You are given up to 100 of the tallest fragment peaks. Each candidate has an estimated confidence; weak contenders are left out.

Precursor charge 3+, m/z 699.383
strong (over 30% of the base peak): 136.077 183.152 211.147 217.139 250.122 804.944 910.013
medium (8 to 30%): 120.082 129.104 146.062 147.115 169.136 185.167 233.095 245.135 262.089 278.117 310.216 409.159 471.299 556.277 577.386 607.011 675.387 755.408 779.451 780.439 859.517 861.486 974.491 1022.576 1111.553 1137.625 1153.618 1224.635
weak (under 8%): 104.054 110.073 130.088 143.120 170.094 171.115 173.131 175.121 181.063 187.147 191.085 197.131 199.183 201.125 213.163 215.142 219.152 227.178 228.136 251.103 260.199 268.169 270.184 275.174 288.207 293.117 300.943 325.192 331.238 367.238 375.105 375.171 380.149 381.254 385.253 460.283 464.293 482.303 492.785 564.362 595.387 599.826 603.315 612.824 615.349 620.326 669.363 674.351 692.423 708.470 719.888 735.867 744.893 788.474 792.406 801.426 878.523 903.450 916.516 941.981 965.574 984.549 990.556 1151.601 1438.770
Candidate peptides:
1. NYPIVATIIHANAEEEALK, probability 99%
PTMs: none | Share of listed intensity explained: 44% | Cleavages seen: 14 of 18 | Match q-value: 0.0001 | Protein: DegV family protein (RAK27_08935, A0AAW9JYS1) | Position in protein: 223-241 | Species: Carnobacterium maltaromaticum | Observed mass: 2095.127 Da | Stretches of unproven order: N1-Y2, N12-E15
Peak assignments: 147.115 -> y1+ +K; 260.199 -> y2+ +L; 331.238 -> y3+ +A; 460.283 -> y4+ +E; 903.450 -> y8+; 974.491 -> y9+ +A; 1111.553 -> y10+ +H; 556.277 -> y10++; 1224.635 -> y11+ +I; 612.824 -> y11++; 669.363 -> y12++ +I; 1438.770 -> y13+ +T; 719.888 -> y13++; 755.408 -> y14++ +A; 804.944 -> y15++ +V; 861.486 -> y16++ +I; 910.013 -> y17++ +P; 607.011 -> y17+++; 278.117 -> b2+ +NY; 375.171 -> b3+ +P; 129.104 -> y1-H2O+; 130.088 -> y1-NH3+; 250.122 -> a2+; 310.216 -> internal PIV; 381.254 -> internal PIVA; 385.253 -> internal IVAT; 482.303 -> internal PIVAT; 595.387 -> internal PIVATI; 110.073 -> imm H; 136.077 -> imm Y
Further peaks fit a co-eluting peptide: NM[Oxidation]FMALGFPVQK, charge 2, m/z 699.86; its peaks: 262.089 -> b2+; 275.174 -> y2+; 409.159 -> b3+; 471.299 -> y4+; 675.387 -> y6+; 788.474 -> y7+; 859.517 -> y8+; 990.556 -> y9+; 1137.625 -> y10+

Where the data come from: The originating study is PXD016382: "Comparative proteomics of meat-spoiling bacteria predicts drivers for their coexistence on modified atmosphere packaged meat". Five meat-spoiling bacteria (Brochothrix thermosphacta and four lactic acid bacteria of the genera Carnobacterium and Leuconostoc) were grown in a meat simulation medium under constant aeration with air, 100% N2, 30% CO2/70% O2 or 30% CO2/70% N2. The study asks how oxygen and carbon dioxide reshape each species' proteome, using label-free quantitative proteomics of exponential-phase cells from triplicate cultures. Experimental condition: material: bacterial cells; medium: meat simulation medium; time: exponential growth phase. Protein cleavage by trypsin. Mass spectrometer Q Exactive HF-X, fragmentation HCD.